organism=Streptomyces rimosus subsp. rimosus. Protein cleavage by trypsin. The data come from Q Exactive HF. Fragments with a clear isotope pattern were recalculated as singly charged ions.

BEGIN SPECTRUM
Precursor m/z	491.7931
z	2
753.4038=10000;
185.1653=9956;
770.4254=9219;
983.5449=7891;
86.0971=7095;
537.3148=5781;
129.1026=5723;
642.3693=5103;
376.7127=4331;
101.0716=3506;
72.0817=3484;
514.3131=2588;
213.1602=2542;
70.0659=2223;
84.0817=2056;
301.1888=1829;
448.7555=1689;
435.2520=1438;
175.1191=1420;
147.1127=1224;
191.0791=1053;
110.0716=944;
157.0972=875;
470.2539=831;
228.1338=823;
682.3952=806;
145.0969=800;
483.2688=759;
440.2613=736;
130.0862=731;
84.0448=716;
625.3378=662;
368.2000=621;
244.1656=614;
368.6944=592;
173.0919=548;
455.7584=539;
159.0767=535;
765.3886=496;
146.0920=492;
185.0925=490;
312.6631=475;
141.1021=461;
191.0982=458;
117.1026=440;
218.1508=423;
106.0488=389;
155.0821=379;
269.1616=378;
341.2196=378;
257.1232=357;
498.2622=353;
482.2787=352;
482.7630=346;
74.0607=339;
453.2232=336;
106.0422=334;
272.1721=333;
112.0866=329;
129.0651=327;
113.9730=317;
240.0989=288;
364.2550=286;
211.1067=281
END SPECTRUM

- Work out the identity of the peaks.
  753.4038 y7-NH3, 185.1653 a2, 770.4254 y7, 86.0971 immonium L/I, 129.1026 y1-H2O, 642.3693 y6, 101.0716 immonium Q, 72.0817 immonium V, 514.3131 y5, 213.1602 b2, 70.0659 immonium P, 84.0817 immonium K-NH3, 301.1888 y3, 435.2520 y8++, 147.1127 y1, 228.1338 internal-VQ, 682.3952 b6, 440.2613 y4-NH3, 130.0862 y1-NH3, 84.0448 immonium Q-NH3, 625.3378 y6-NH3, 155.0821 internal-PG, 341.2196 b3, 257.1232 internal-QQ, 112.0866 immonium R-NH3

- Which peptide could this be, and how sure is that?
  LVQQGRPGK
Certainty: 99%

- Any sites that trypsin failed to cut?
  No missed sites.

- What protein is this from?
  Flavin-dependent thymidylate synthase (thyX, A0ABY3YYY9), residues 146 to 154.

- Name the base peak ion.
  m/z: 753.4038 | Ion: y7-NH3 | Description: the last 7 residues (QQGRPGK), charge 1+ after loss of ammonia